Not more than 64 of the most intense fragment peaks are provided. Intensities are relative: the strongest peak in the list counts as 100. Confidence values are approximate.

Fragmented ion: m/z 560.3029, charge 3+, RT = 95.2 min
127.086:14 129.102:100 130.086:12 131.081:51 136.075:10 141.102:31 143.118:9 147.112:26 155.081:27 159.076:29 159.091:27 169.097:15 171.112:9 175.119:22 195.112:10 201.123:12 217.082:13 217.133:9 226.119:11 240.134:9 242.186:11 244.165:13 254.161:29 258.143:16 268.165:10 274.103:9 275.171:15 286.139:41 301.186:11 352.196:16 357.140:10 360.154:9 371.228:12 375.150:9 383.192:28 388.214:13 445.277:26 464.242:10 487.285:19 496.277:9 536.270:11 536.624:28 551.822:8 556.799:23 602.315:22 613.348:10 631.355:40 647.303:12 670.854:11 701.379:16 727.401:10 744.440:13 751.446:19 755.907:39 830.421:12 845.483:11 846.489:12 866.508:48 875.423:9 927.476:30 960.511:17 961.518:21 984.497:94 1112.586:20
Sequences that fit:
#1 APGLDIKGPEVDVSGPK (99%)
Mods: none
Chemical formula: C74H123N19O25
Precursor mass error: -4.1 ppm
Intensity explained: 52%
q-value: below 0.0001
Observed mass: 1677.887 Da
Order not fixed by the main ion series: D5-I6
Annotated peaks:
y(1)-H2O 129.102
y(1)-NH3 130.086
a(2) 141.102
y(1) 147.112
b(2) 169.097
b(3) 226.119
y(2) 244.165
internal PGL 268.165
internal GLD 286.139
y(3) 301.186
internal PGLD 383.192
y(4) 388.214
y(9)++ 464.242
y(5) 487.285
internal PGLDI 496.277
y(16)+++ 536.624
y(11)++ 556.799
y(6) 602.315
y(13)++ 670.854
y(7) 701.379
y(14)++ 727.401
y(15)++ 755.907
y(8) 830.421
y(9) 927.476
b(10)-H2O 960.511
y(10) 984.497
y(11) 1112.586
Likely also present: SADTLWGIQK/2 at m/z 559.80, with b(2) 159.076, b(3) 274.103, y(2) 275.171, b(4) 375.150, y(4) 445.277, y(5) 631.355, y(6) 744.440, y(7) 845.483

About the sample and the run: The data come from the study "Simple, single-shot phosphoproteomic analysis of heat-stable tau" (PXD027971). Species in the dataset: Macaca mulatta and Rattus norvegicus. Sample details: material: dorsolateral prefrontal cortex; time: 25.3 years of age; age group: aged; extract: heat-stable fraction, total lysate (unenriched). Peptides were generated by digestion with trypsin. The instrument was Q Exactive.